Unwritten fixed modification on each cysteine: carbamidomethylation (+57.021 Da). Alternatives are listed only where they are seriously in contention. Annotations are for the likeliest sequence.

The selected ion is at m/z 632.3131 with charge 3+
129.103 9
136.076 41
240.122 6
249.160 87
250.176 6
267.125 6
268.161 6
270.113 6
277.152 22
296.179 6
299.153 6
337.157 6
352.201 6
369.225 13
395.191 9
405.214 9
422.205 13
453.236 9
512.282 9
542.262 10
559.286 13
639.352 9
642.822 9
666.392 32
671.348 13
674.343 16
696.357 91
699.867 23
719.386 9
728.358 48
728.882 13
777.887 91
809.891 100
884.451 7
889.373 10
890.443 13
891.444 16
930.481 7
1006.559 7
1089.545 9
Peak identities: {"369.225": "y3 +PPR", "666.392": "y6 +PVT", "512.282": "y10 2+", "642.822": "y13 2+ +GGM[+15.9949]", "671.348": "y14 2+ +G", "728.358": "y16 2+ +GG", "809.891": "y17 2+ +Y", "277.152": "b2 +LY", "352.201": "y3-NH3", "1006.559": "y10-NH3", "696.357": "y16-CH4SO 2+", "777.887": "y17-CH4SO 2+", "422.205": "b3-H2O", "249.160": "a2", "136.076": "Imm-Y"}
Candidates:
1. LYYGGGGGM[+15.9949]GSGRPVTPPR (90%)
Modified residues: oxidation on M9
Chemical formula: C82H127N25O25S
Calculated mass: 1893.9156 Da
Bond coverage: 7 of 18
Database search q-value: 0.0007
Residues whose order the peaks leave open: L1-Y2, G7-M9, G10-R13, P14-T16, P17-R19

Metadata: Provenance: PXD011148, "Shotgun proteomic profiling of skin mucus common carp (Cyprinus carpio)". Sample species: Cyprinus carpio. Conditions of this sample: material: skin mucus; treatment: Ichthyophthirius multifiliis exposure by cohabitation; time: 9 days post-exposure; group: exposed 9 days. Enzyme: trypsin. What were the spectra measured on? TripleTOF 5600.